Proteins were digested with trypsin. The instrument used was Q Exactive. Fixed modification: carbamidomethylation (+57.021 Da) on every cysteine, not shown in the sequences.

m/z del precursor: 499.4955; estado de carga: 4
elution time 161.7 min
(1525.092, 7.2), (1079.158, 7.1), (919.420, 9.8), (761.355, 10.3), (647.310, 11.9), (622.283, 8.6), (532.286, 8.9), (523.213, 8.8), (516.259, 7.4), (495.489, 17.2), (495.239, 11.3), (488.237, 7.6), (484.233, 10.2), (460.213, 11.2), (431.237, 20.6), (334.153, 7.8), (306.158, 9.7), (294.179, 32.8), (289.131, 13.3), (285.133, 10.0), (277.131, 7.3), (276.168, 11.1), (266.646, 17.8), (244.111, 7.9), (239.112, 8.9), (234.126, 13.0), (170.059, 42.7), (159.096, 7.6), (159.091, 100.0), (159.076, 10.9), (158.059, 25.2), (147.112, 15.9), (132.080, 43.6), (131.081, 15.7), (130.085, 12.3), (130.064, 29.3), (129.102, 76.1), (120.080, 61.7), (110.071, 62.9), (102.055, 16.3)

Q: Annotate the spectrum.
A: 147.112 y1 +K; 294.179 y2 +F; 431.237 y3 +H; 532.286 y4 +T; 266.646 y4 2+; 647.310 y5 +D; 761.355 y6 +N; 919.420 y8 +SA; 460.213 y8 2+; 334.153 b2 +WF; 129.102 y1-H2O; 130.085 y1-NH3; 276.168 y2-H2O; 306.158 a2; 495.239 parent-NH3 4+; 131.081 internal SA-CO; 159.076 internal SA; 239.112 internal TH; 285.133 internal HF; 102.055 imm E; 110.071 imm H; 120.080 imm F; 159.091 imm W; 495.489 parent-NH3 4+ isotope

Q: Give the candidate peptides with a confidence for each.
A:
- WFKDKEEISANDTHFK (99%)

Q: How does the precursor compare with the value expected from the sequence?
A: Error in ppm: -0.2 (calculated m/z 499.4956).

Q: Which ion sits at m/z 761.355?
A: m/z: 761.355 | Ion: y6 | Description: the last 6 residues (NDTHFK), charge 1+

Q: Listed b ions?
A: b2.

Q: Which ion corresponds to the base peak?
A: m/z 159.091, ion imm W, the immonium ion of tryptophan.